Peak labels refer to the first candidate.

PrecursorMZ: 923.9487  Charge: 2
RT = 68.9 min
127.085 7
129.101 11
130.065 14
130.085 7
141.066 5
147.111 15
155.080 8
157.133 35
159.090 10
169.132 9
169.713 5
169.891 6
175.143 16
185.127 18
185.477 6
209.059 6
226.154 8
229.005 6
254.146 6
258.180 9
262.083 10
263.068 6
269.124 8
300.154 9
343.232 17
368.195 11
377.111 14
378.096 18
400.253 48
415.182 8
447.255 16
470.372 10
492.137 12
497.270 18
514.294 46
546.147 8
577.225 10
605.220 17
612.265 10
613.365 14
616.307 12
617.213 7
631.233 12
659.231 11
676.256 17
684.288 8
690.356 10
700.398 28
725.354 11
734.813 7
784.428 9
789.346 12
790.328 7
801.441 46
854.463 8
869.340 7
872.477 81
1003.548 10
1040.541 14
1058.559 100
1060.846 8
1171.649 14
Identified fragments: y10 at 1058.559 | y9 at 872.477 | y4 at 400.253 | y8 at 801.441 | y5 at 514.294 | a2 at 157.133 | y7 at 700.398 | int(DDM[Oxidation]) at 378.096 | b2 at 185.127 | y5-NH3 at 497.270 | b6 at 676.256 | y3 at 343.232 | y1 at 147.111 | y10-H2O at 1040.541 | int(DM[Oxidation]N) at 377.111 | y6 at 613.365 | y11 at 1171.649 | b7 at 789.346 | int(DDM[Oxidation]N) at 492.137 | b6-NH3 at 659.231 | y1-H2O at 129.101 | int(M[Oxidation]N) at 262.083 | immonium W at 159.090 | b3 at 300.154 | b4 at 415.182 | y9-H2O at 854.463 | int(GP) at 155.080 | int(NGP) at 269.124 | y1-NH3 at 130.085 | int(GP-CO) at 127.085 | int(GPV) at 254.146 | int(DM[Oxidation]) at 263.068
Candidate sequences:
1. AIDDM[Oxidation]NLWATSVNGPVK: 99%
Elemental formula: C80H127N21O27S
Theoretical neutral mass: 1845.8931 Da
Mass error: -5.5 ppm
Matched intensity: 71%
Bonds covered: 13 of 16
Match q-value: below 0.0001
Order taken from the database: A1-I2, M5-N6, P15-V16

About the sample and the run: Sample source (organism): Nitrospira moscoviensis. Sample details: run type: fraction series; strain: M-1; genome: NZ_CP011801.1; material: cells; medium: NOB mineral salts medium with nitrite; setting: membrane bioreactor, steady state; extract: soluble protein fraction, high pH reversed-phase fractionated; fraction: high pH fraction 6. The protease used was trypsin. Instrument for these spectra: Q Exactive.